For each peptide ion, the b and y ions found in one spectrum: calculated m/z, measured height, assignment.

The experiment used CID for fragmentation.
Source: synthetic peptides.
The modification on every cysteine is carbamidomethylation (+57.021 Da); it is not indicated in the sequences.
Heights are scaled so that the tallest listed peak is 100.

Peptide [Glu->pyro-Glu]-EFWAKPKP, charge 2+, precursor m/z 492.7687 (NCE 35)
244.166  2% "y2"
259.108  1% "b2"
341.218  20% "y3"
363.719  19% "y6^2+"
435.237  3% "b7^2+"
445.187  53% "b3"
469.313  29% "y4"
516.224  32% "b4"
540.350  22% "y5"
644.319  5% "b5"
726.430  4% "y6"
741.372  3% "b6"
869.467  100% "b7"

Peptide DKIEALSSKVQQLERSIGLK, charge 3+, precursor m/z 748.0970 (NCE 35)
244.129  4% "b2"
260.197  1% "y2"
317.218  2% "y3"
357.213  6% "b3"
422.724  1% "b8^2+"
486.256  3% "b4"
486.772  1% "b9^2+"
517.334  2% "y5"
522.314  1% "y9^2+"
557.293  3% "b5"
586.343  4% "y10^2+"
600.335  1% "b11^2+"
635.878  4% "y11^2+"
664.364  3% "b12^2+"
670.377  5% "b6"
673.436  4% "y6"
699.925  8% "y12^2+"
720.906  6% "b13^2+"
757.409  1% "b7"
785.428  2% "b14^2+"
786.957  27% "y14^2+"
802.478  3% "y7"
843.499  26% "y15^2+"
844.441  8% "b8"
863.478  2% "b15^2+"
879.018  45% "y16^2+"
906.994  1% "b16^2+"
915.562  2% "y8"
943.539  100% "y17^2+"
963.536  3% "b17^2+"
972.536  2% "b9"
992.047  9% "b18^2+"
1000.081  84% "y18^2+"
1043.621  8% "y9"
1048.589  11% "b19^2+"
1071.604  2% "b10"
1171.679  1% "y10"
1270.748  2% "y11"

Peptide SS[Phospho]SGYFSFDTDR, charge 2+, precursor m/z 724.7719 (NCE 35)
255.038  5% "b2"
290.146  6% "y2"
342.070  2% "b3"
370.664  2% "y6^2+"
391.194  30% "y3"
399.091  5% "b4"
444.198  2% "y7^2+"
506.221  54% "y4"
525.730  2% "y8^2+"
554.241  3% "y9^2+"
562.154  14% "b5"
597.757  6% "y10^2+"
653.289  53% "y5"
681.256  25% "y11^2+"
709.223  32% "b6"
740.321  97% "y6"
796.255  3% "b7"
887.389  100% "y7"
943.323  5% "b8"
1050.453  7% "y8"
1058.350  9% "b9"
1107.474  12% "y9"
1159.398  6% "b10"
1194.506  10% "y10"
1274.425  5% "b11"

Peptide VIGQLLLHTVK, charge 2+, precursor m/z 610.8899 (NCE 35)
213.160  12% "b2"
246.181  3% "y2"
270.181  2% "b3"
299.190  8% "y5^2+"
347.229  15% "y3"
398.240  8% "b4"
412.274  8% "y7^2+"
437.779  4% "b8^2+"
476.303  4% "y8^2+"
484.288  33% "y4"
488.303  3% "b9^2+"
504.814  100% "y9^2+"
511.324  10% "b5"
561.356  23% "y10^2+"
597.372  36% "y5"
624.408  8% "b6"
710.456  49% "y6"
737.492  7% "b7"
823.540  43% "y7"
874.551  17% "b8"
951.599  6% "y8"
975.599  8% "b9"
1008.620  87% "y9"
1074.667  14% "b10"
1121.704  2% "y10"

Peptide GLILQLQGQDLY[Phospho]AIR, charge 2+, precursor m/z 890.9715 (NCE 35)
284.197  7% "b3"
288.203  3% "y2"
359.240  14% "y3"
397.281  9% "b4"
508.234  14% "y8^2+"
525.340  11% "b5"
602.270  23% "y4"
628.805  6% "y10^2+"
638.424  24% "b6"
692.835  8% "y11^2+"
715.354  13% "y5"
749.377  50% "y12^2+"
766.482  20% "b7"
805.919  8% "y13^2+"
823.504  7% "b8"
830.381  31% "y6"
862.461  2% "y14^2+"
951.562  7% "b9"
958.439  3% "y7"
1015.461  100% "y8"
1066.589  5% "b10"
1143.519  4% "y9"
1179.673  8% "b11"
1256.604  41% "y10"
1384.662  2% "y11"
1422.703  11% "b12"
1493.740  3% "b13"
1497.746  3% "y12"
1606.824  10% "b14"

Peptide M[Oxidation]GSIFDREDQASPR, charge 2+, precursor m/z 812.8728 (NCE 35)
479.739  67% "y8^2+"
558.299  100% "y5"
667.276  8% "b6"
673.326  17% "y6"
710.844  8% "y12^2+"
958.470  25% "y8"
1067.446  67% "b9"

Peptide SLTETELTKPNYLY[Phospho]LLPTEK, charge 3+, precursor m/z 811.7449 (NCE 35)
302.171  3% "b3"
377.203  1% "y3"
431.214  4% "b4"
472.230  2% "y7^2+"
474.256  38% "y4"
502.269  1% "b9^2+"
528.772  9% "y8^2+"
532.261  3% "b5"
550.795  2% "b10^2+"
587.340  14% "y5"
607.817  2% "b11^2+"
610.304  7% "y9^2+"
661.304  12% "b6"
689.348  10% "b12^2+"
700.424  14% "y6"
715.852  88% "y11^2+"
745.891  16% "b13^2+"
774.388  19% "b7"
779.899  100% "y12^2+"
830.423  43% "y13^2+"
867.405  18% "b14^2+"
875.436  31% "b8"
886.965  77% "y14^2+"
923.947  23% "b15^2+"
943.454  21% "y7"
951.487  32% "y15^2+"
980.489  22% "b16^2+"
1002.010  60% "y16^2+"
1003.531  26% "b9"
1029.016  3% "b17^2+"
1056.538  5% "y8"
1066.532  22% "y17^2+"
1079.540  4% "b18^2+"
1100.583  1% "b10"
1117.056  42% "y18^2+"
1144.061  5% "b19^2+"
1173.598  2% "y19^2+"
1214.626  4% "b11"
1219.601  1% "y9"
1377.690  4% "b12"
1430.697  3% "y11"
1558.792  1% "y12"

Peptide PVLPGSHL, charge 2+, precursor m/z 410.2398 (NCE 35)
197.128  55% "b2"
269.161  2% "y2"
310.213  47% "b3"
312.179  4% "y6^2+"
344.692  21% "b7^2+"
510.267  100% "y5"
551.319  2% "b6"
623.351  71% "y6"
688.378  2% "b7"
722.420  5% "y7"

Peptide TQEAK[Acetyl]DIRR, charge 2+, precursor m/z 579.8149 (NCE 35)
175.119  24% "y1"
230.114  26% "b2"
280.169  2% "y4^2+"
331.220  3% "y2"
358.167  1% "b6^2+"
359.156  14% "b3"
365.222  4% "y5^2+"
400.741  100% "y6^2+"
430.193  9% "b4"
444.304  77% "y3"
465.262  23% "y7^2+"
492.759  3% "b8^2+"
529.291  12% "y8^2+"
559.331  21% "y4"
600.299  7% "b5"
715.326  29% "b6"
729.437  5% "y5"
800.474  7% "y6"
828.410  2% "b7"
929.516  8% "y7"
984.511  46% "b8"

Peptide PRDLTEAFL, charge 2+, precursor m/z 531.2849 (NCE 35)
254.161  3% "b2"
279.170  23% "y2"
350.207  4% "y3"
356.685  6% "b6^2+"
369.188  1% "b3"
392.203  26% "b7^2+"
465.738  100% "b8^2+"
479.250  4% "y4"
482.272  6% "b4"
583.320  5% "b5"
712.362  15% "b6"
783.400  57% "b7"
930.468  16% "b8"

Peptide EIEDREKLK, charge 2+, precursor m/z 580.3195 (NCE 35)
243.134  6% "b2"
259.171  2% "y4^2+"
260.197  22% "y2"
337.221  11% "y5^2+"
372.177  3% "b3"
386.677  4% "b6^2+"
388.292  10% "y3"
394.735  22% "y6^2+"
450.725  13% "b7^2+"
459.256  17% "y7^2+"
487.203  17% "b4"
507.267  87% "b8^2+"
515.798  100% "y8^2+"
517.334  4% "y4"
643.305  8% "b5"
673.436  48% "y5"
772.347  30% "b6"
788.462  13% "y6"
900.442  65% "b7"
917.505  33% "y7"
1013.526  59% "b8"
1030.589  4% "y8"

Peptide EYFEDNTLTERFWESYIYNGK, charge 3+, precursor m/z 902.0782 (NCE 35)
293.113  3% "b2"
318.177  3% "y3"
422.714  8% "y7^2+"
440.182  3% "b3"
481.241  19% "y4"
569.224  2% "b4"
580.275  3% "y9^2+"
594.325  22% "y5"
653.809  1% "y10^2+"
684.251  3% "b5"
699.812  2% "b11^2+"
731.859  26% "y11^2+"
757.388  17% "y6"
773.346  4% "b12^2+"
796.381  12% "y12^2+"
798.294  4% "b6"
844.420  43% "y7"
846.904  88% "y13^2+"
866.386  14% "b13^2+"
930.907  3% "b14^2+"
953.970  24% "y15^2+"
973.463  38% "y8"
974.423  22% "b15^2+"
1010.992  33% "y16^2+"
1012.426  12% "b8"
1055.955  3% "b16^2+"
1068.505  69% "y17^2+"
1112.497  5% "b17^2+"
1113.474  2% "b9"
1133.027  65% "y18^2+"
1159.542  16% "y9"
1206.561  100% "y19^2+"
1242.516  2% "b10"
1251.050  1% "b19^2+"
1279.561  1% "b20^2+"
1288.092  2% "y20^2+"
1306.610  6% "y10"

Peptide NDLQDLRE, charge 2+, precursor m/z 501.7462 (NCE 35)
148.060  8% "y1"
230.077  24% "b2"
304.162  24% "y2"
330.669  3% "y5^2+"
343.161  52% "b3"
387.211  41% "y6^2+"
417.246  27% "y3"
428.220  50% "b7^2+"
444.725  14% "y7^2+"
471.220  21% "b4"
532.273  57% "y4"
586.247  12% "b5"
660.331  100% "y5"
699.331  8% "b6"
773.415  25% "y6"
855.432  24% "b7"
888.442  2% "y7"